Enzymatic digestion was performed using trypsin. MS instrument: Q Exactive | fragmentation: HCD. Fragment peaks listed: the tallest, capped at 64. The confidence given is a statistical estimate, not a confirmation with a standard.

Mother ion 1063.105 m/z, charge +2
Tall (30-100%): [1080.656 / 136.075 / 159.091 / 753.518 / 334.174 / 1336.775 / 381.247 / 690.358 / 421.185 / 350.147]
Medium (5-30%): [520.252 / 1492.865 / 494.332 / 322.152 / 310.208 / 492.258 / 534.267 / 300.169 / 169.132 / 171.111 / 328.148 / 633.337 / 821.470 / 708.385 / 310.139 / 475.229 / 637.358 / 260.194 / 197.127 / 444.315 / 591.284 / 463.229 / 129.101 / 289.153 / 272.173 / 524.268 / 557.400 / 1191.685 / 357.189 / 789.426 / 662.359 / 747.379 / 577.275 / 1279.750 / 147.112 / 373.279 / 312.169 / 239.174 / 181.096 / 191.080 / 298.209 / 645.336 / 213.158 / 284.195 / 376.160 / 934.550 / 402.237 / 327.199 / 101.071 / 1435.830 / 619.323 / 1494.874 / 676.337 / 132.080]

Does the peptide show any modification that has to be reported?
Negative.

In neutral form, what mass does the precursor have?
The m/z less the proton mass (1.00728), all multiplied by 2, is 2124.195 Da.

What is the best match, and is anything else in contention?
VAYWLGVGAQPTEPVLAILK, probability 99%

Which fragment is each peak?
* 1080.656 = y10
* 136.075 = immonium Y
* 159.091 = immonium W
* 753.518 = y7
* 334.174 = b3
* 1336.775 = y13
* 381.247 = internal PVLA
* 690.358 = b6
* 421.185 = internal AYW
* 350.147 = internal YW
* 520.252 = b4
* 1492.865 = y15
* 494.332 = internal PVLAI
* 322.152 = internal YW-28
* 310.208 = internal PVL
* 492.258 = a4
* 534.267 = internal AYWL
* 300.169 = internal WL
* 169.132 = internal PV-28
* 171.111 = b2
* 328.148 = internal PTE
* 633.337 = b5
* 310.139 = internal PTE-18
* 260.194 = y2
* 197.127 = internal PV
* 444.315 = y4
* 463.229 = internal YWL
* 129.101 = y1-18
* 272.173 = internal WL-28
* 524.268 = internal PTEPV
* 557.400 = y5
* 1191.685 = y11-17
* 357.189 = internal WLG
* 789.426 = b7
* 662.359 = a6
* 1279.750 = y12
* 147.112 = y1
* 373.279 = y3
* 298.209 = internal LAI
* 213.158 = internal VL
* 284.195 = internal VLA
* 327.199 = internal LGVG
* 101.071 = immonium Q
* 1435.830 = y14